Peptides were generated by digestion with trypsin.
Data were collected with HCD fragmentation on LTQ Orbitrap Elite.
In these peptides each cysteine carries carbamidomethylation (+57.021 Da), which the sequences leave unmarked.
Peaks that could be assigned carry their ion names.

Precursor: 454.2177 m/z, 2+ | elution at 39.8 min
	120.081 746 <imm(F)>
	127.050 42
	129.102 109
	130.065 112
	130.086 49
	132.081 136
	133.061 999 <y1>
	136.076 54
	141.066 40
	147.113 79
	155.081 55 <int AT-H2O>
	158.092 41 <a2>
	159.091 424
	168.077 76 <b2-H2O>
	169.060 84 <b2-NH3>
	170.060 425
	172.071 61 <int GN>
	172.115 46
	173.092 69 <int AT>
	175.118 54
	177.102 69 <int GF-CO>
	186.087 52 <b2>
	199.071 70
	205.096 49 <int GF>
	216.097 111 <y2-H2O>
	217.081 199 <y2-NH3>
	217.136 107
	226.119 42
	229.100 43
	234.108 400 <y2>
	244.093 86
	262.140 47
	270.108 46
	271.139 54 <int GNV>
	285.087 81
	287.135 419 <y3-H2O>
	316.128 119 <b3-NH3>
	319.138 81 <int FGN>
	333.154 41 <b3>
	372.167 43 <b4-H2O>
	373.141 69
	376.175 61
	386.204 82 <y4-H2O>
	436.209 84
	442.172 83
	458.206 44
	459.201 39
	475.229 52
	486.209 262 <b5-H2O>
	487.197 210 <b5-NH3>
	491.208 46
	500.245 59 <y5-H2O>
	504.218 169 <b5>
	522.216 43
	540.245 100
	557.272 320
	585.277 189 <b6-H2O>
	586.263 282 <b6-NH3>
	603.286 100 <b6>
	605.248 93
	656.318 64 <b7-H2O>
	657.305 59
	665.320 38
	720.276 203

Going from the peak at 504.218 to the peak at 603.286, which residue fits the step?
With a residue mass of 99.068, valine (V) matches the gap of 99.068.

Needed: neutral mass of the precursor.
The neutral mass is 906.421 Da, from (m/z − 1.00728) × 2.

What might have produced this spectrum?
QGFGNVATN, near certain, 99%